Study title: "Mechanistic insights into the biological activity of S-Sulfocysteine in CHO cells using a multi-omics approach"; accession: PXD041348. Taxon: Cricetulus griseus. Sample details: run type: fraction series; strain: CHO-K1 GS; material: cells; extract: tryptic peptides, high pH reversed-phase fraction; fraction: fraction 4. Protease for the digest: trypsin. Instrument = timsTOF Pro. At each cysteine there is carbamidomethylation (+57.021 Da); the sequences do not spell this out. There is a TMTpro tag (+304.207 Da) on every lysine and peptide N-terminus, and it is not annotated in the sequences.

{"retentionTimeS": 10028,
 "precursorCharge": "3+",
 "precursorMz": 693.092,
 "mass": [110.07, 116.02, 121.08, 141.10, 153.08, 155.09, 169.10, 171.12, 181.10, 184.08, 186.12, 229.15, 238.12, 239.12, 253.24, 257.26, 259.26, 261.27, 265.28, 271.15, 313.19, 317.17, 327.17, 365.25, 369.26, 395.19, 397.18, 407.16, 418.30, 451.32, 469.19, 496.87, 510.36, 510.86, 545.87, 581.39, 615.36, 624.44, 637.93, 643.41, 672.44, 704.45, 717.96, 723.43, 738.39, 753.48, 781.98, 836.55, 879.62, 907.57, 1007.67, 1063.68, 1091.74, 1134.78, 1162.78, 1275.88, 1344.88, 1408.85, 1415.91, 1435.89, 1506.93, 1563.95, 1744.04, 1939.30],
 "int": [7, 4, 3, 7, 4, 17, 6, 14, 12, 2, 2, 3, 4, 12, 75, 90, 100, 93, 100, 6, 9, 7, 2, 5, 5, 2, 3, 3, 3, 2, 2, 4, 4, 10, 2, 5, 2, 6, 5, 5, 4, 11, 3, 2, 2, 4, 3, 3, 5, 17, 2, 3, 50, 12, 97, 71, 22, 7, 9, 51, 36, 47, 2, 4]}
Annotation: 369.26 [b1++], 510.86 [b4++], 1091.74 [b5], 1162.78 [b6], 1275.88 [b7], 1435.89 [b8], 1506.93 [b9], 1563.95 [b10], 1744.04 [b12-H2O], 879.62 [a3], 1134.78 [a6], 327.17 [internal AGPT]
Suggested sequence: KGLIAAICAGPTALL
Est. probability: 0.98
Matched intensity: 35%; From protein: protein deglycase (Park7, G3IEU2); Location: 99-113; Precursor neutral mass: 2076.254 Da; Termini: one end was not made by the enzyme; Order not shown by the fragments: G2-I4, P11-L15